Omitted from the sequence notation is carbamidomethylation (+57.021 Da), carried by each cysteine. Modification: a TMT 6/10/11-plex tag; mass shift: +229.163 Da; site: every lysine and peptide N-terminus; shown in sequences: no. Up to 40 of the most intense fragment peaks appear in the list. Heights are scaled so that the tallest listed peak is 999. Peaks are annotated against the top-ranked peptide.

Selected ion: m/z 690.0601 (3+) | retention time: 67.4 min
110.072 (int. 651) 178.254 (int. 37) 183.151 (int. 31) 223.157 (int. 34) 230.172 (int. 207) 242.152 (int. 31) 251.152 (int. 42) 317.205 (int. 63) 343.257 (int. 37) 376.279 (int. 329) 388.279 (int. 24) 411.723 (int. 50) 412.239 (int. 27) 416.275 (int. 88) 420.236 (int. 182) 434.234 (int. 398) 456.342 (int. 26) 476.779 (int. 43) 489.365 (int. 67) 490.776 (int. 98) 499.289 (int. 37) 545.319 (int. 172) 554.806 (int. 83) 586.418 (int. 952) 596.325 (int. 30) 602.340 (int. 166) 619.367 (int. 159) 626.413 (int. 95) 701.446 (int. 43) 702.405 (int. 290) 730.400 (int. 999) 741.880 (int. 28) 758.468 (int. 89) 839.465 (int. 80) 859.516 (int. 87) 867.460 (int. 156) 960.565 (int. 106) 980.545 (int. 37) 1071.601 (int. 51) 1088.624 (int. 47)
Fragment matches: Imm-H = 110.072; int(HL-CO) = 223.157; whole tag = 230.172; int(LQ) = 242.152; int(HL) = 251.152; b_1 = 317.205; y_1 = 376.279; a_2 = 388.279; b_2 = 416.275; b_6^2 = 434.234; y_2 = 489.365; b_7^2 = 490.776; b_3 = 545.319; b_8^2 = 554.806; y_3 = 586.418; b_9-H2O^2 = 596.325; b_4 = 602.340; y_4 = 701.446; a_5 = 702.405; b_5 = 730.400; b_12^2 = 741.880; y_5 = 758.468; a_6 = 839.465; y_6 = 859.516; b_6 = 867.460; y_7 = 960.565; b_7 = 980.545; y_8-NH3 = 1071.601; y_8 = 1088.624
Candidate: SVEGQHLQTTGDPIK
Match probability: 99%
Modified residues: only the fixed ones | Monoisotopic mass: 2067.1366 Da | Error: +10.6 ppm | Explained intensity: 88% | Cleavages seen: 14 of 14 | Species: Desulfitobacterium hafniense | Precursor neutral mass: 2067.158 Da

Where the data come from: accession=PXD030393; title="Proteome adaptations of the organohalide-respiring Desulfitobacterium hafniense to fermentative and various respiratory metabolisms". The sample material stems from Desulfitobacterium hafniense DCB-2. The sample: strain: DCB-2; material: cells; extract: OFF-Gel peptide fraction; fraction: 05. Protease: trypsin. How were the spectra acquired? On Orbitrap Fusion Lumos, using HCD.